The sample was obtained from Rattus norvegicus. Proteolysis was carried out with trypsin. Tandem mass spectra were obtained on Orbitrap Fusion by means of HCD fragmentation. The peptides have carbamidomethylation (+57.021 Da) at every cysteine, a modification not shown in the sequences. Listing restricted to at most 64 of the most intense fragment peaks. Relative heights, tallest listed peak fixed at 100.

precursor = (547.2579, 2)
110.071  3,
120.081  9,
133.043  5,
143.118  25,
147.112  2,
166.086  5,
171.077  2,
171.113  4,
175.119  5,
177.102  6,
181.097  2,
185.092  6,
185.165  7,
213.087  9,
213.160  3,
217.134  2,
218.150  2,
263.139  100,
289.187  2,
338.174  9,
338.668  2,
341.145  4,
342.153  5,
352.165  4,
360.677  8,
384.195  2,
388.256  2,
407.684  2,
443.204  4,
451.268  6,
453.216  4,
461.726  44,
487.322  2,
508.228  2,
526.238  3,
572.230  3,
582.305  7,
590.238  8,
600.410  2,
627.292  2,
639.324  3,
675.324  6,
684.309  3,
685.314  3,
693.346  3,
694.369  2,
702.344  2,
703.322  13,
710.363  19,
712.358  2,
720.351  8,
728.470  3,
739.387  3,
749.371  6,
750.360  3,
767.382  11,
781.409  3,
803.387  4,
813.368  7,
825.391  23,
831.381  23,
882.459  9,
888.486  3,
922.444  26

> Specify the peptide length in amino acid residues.
9 residues in total.

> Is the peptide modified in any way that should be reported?
Yes - oxidation on M5.

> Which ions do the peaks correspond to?
110.07 [imm H] | 120.08 [imm F] | 166.09 [y1] | 177.10 [a2] | 263.14 [y2] | 342.15 [b3] | 352.17 [b6++] | 407.68 [b7-NH3++] | 443.20 [b4] | 526.24 [b5-CH4SO] | 572.23 [b5-H2O] | 590.24 [b5] | 639.32 [b6-CH4SO] | 675.32 [a6] | 685.31 [b6-H2O] | 703.32 [b6] | 767.38 [b7-CH4SO] | 803.39 [a7] | 813.37 [b7-H2O] | 831.38 [b7]

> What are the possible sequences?
FGHTM[Oxidation]LQPF (0.99)

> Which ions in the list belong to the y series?
y1 and y2.

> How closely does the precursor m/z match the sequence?
By calculation the m/z is 547.2604, which means an error of -4.6 ppm.

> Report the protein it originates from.
Eosinophil peroxidase (Epx, D3ZSY4), residues 473 to 481.